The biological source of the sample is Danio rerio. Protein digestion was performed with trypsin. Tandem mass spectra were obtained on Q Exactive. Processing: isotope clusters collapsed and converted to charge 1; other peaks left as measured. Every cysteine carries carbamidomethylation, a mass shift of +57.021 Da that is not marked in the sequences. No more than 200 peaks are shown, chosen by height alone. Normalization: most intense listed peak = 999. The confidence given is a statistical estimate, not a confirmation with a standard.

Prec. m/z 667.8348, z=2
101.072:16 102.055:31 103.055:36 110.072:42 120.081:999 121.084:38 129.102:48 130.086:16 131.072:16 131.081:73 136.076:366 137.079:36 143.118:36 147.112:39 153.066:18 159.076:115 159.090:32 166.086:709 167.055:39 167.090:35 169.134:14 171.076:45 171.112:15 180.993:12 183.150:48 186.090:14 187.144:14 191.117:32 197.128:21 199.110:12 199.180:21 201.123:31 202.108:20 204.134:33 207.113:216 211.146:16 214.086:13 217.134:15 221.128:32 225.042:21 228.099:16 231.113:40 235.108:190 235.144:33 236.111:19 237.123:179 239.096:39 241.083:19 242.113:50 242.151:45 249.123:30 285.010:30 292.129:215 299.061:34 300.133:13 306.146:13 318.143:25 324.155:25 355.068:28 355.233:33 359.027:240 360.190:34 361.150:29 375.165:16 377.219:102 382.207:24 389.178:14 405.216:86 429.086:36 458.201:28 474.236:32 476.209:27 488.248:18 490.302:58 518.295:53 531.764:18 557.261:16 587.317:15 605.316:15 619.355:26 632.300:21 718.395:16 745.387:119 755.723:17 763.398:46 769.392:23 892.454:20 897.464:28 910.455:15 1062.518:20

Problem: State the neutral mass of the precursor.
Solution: A neutral mass of 1333.655 Da follows from (m/z − 1.00728) × 2.

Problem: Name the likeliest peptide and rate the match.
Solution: YAGLLSGTFTSAF, 0.99

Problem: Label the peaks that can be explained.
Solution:
166.086  y1
237.123  y2
324.155  y3
235.108  b2
292.129  b3
405.216  b4
518.295  b5
763.398  b8
306.146  y3-H2O
587.317  b6-H2O
745.387  b8-H2O
892.454  b9-H2O
207.113  a2
377.219  a4
490.302  a5
131.081  int(GT-CO)
143.118  int(GL-CO)
159.076  int(GT)
171.112  int(GL)
201.123  int(LS)
221.128  int(TF-CO)
231.113  int(TF-H2O)
242.151  int(AGL)
249.123  int(TF)
355.233  int(AGLL)
120.081  imm. F
136.076  imm. Y
121.084  imm. F iso1
137.079  imm. Y iso1
167.090  y1 iso1
236.111  b2 iso1

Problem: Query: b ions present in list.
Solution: b2, b3, b4, b5 and b8.

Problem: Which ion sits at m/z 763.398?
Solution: mz=763.398; ion=b8; description=the first 8 residues (YAGLLSGT), charge 1+

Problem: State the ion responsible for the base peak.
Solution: The signal at m/z 120.081 corresponds to imm. F, namely the immonium ion of phenylalanine.

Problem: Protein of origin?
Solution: Apolipoprotein Bb, tandem duplicate 1 isoform X1 (apobb.1, A0A8M2B7H0), residues 2835 to 2847.